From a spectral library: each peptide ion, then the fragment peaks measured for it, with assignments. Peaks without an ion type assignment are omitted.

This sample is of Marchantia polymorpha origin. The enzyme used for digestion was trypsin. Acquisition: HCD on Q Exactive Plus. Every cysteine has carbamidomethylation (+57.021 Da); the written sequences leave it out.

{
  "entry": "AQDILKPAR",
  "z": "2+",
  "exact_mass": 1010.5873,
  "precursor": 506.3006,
  "mz": [112.087, 158.092, 172.107, 175.119, 183.076, 200.102, 201.123, 229.116, 242.185, 244.092, 298.103, 315.129, 326.181, 342.204, 343.208, 349.239, 400.215, 406.753, 428.212, 461.777, 462.270, 470.780, 471.303, 584.386, 697.471, 812.496],
  "rel": [5, 6, 5, 33, 31, 55, 15, 7, 5, 9, 13, 74, 6, 4, 60, 10, 17, 23, 16, 15, 22, 12, 53, 77, 31, 100],
  "annotation": ["Imm-R-NH3", "y1-NH3", "a2", "y1", "b2-NH3", "b2", "int(DI-CO)", "int(DI)", "int(LK)", "int(QD)", "b3-NH3", "b3", "y3-NH3", "int(DIL)", "y3", "y6^2", "a4", "y7^2", "b4", "y8-H2O^2", "y8-NH3^2", "y8^2", "y4", "y5", "y6", "y7"]
}
Est. probability: 0.99

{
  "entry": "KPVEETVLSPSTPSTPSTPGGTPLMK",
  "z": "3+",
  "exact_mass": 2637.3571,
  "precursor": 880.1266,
  "mz": [129.102, 147.112, 157.096, 167.081, 185.091, 268.128, 278.152, 286.138, 400.719, 442.237, 451.242, 483.266, 488.288, 543.285, 584.805, 593.811, 625.838, 655.330, 676.842, 685.851, 703.372, 768.404, 783.424, 800.432, 828.420, 896.505, 901.476, 965.529, 983.538, 988.512, 1067.560, 1085.562, 1149.601, 1167.618, 1250.665, 1268.668, 1273.642, 1370.695, 1553.807],
  "rel": [12, 8, 6, 26, 18, 60, 6, 20, 16, 10, 5, 6, 25, 24, 17, 9, 7, 7, 5, 31, 5, 7, 23, 70, 7, 35, 11, 17, 69, 11, 7, 100, 5, 8, 19, 44, 9, 33, 10],
  "annotation": ["y1-H2O", "y1", "int(SP-CO)", "int(SP-H2O)", "int(SP)", "int(PST-H2O)", "y2", "int(PST)", "y8^2", "y9-H2O^2", "y9^2", "b9-H2O^2", "y4", "y11^2", "y12-H2O^2", "y12^2", "b12-H2O^2", "int(PVEETV)", "y14-H2O^2", "y14^2", "y7", "b15-H2O^2", "b7", "y8", "y17^2", "b8", "y9", "b9-H2O", "b9", "y10", "y11-H2O", "y11", "b11-H2O", "b11", "b12-H2O", "b12", "y13", "y14", "b15"]
}
Est. probability: 0.99

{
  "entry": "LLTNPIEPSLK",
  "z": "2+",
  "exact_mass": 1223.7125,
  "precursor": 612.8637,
  "mz": [129.102, 130.086, 147.113, 183.113, 183.149, 187.144, 188.103, 197.128, 198.087, 199.180, 201.123, 211.144, 215.138, 216.097, 227.175, 260.196, 298.175, 310.212, 311.170, 328.222, 329.181, 340.186, 392.233, 424.253, 426.270, 444.281, 449.253, 491.264, 522.289, 547.320, 547.810, 555.317, 573.323, 603.859, 604.352, 637.354, 686.406, 783.459, 880.473, 897.503, 998.552],
  "rel": [10, 7, 13, 7, 5, 3, 5, 3, 5, 68, 6, 3, 6, 22, 44, 3, 3, 6, 3, 10, 2, 9, 48, 6, 4, 61, 4, 3, 3, 5, 3, 6, 13, 6, 3, 3, 11, 100, 2, 20, 34],
  "annotation": ["y1-H2O", "y1-NH3", "y1", "int(SL-H2O)", "int(PI-CO)", "int(LT-CO)", "int(TN-CO)", "int(LT-H2O)", "int(TN-H2O)", "a2", "int(SL)", "int(PI)", "int(LT)", "int(TN)", "b2", "y2", "int(PSL)", "b3-H2O", "int(LTN-H2O)", "b3", "int(LTN)", "int(PIE)", "y7^2", "b4-H2O", "y4-H2O", "y4", "y8^2", "y9-NH3^2", "b5-NH3", "y10-H2O^2", "y10-NH3^2", "y5-H2O", "y5", "p-H2O^2", "p-NH3^2", "int(PIEPSL)", "y6", "y7", "y8-NH3", "y8", "y9"]
}
Est. probability: 0.99

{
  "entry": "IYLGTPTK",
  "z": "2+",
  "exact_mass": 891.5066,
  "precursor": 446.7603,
  "mz": [129.102, 130.086, 136.075, 143.118, 147.112, 171.112, 199.107, 248.160, 249.159, 272.159, 277.154, 327.202, 345.213, 428.246, 485.270, 503.280, 598.353, 616.365, 761.413, 779.426],
  "rel": [16, 7, 100, 16, 16, 6, 6, 7, 93, 3, 35, 6, 67, 3, 13, 23, 14, 87, 6, 44],
  "annotation": ["y1-H2O", "y1-NH3", "Imm-Y", "int(LG-CO)", "y1", "int(LG)", "int(TP)", "y2", "a2", "int(LGT)", "b2", "y3-H2O", "y3", "y4-H2O", "y5-H2O", "y5", "y6-H2O", "y6", "y7-H2O", "y7"]
}
Est. probability: 0.99

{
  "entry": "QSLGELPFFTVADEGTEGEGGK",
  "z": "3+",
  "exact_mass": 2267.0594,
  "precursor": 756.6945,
  "mz": [120.080, 129.102, 173.128, 187.071, 201.123, 204.133, 216.097, 217.132, 245.128, 261.154, 300.154, 369.176, 387.186, 392.195, 447.218, 493.243, 497.234, 498.218, 515.243, 576.260, 592.306, 610.317, 628.328, 677.303, 734.328, 845.354, 854.437, 863.370, 872.448, 978.397, 1019.508, 1031.423, 1049.433, 1102.553, 1120.570, 1148.502, 1249.541],
  "rel": [99, 12, 21, 26, 11, 9, 9, 11, 16, 35, 15, 14, 9, 10, 43, 10, 13, 16, 12, 16, 9, 29, 37, 14, 63, 14, 14, 35, 34, 72, 9, 13, 100, 24, 12, 19, 15],
  "annotation": ["Imm-F", "y1-H2O", "int(SL-CO)", "int(GE)", "int(SL)", "y2", "b2", "int(PF-CO)", "int(PF)", "y3", "int(LGE)", "b4-NH3", "int(SLGE)", "int(PFF)", "y5", "int(PFFT)", "b5-H2O", "b5-NH3", "b5", "y6", "int(PFFTV)", "b6-H2O", "b6", "y7", "y8", "y9-H2O", "b8-H2O", "y9", "b8", "y10", "b9", "y11-H2O", "y11", "b10-H2O", "b10", "y12", "y13"]
}
Est. probability: 0.99

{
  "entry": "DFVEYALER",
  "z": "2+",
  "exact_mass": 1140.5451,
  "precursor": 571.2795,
  "mz": [102.055, 120.081, 136.075, 158.092, 175.118, 201.123, 219.150, 229.117, 235.107, 243.134, 245.092, 247.144, 263.102, 287.133, 304.159, 314.171, 362.169, 400.219, 417.244, 488.280, 491.210, 634.320, 651.344, 762.377, 763.364, 780.385, 861.444, 879.453],
  "rel": [2, 17, 4, 1, 12, 8, 4, 13, 100, 2, 2, 2, 62, 2, 5, 2, 9, 2, 6, 18, 2, 1, 46, 6, 1, 75, 1, 50],
  "annotation": ["Imm-E", "Imm-F", "Imm-Y", "y1-NH3", "y1", "int(VE-CO)", "int(FV-CO)", "int(VE)", "a2", "int(LE)", "b2-H2O", "int(FV)", "b2", "y2-NH3", "y2", "int(ALE)", "b3", "y3-NH3", "y3", "y4", "b4", "y5-NH3", "y5", "y6-H2O", "y6-NH3", "y6", "y7-H2O", "y7"]
}
Est. probability: 0.99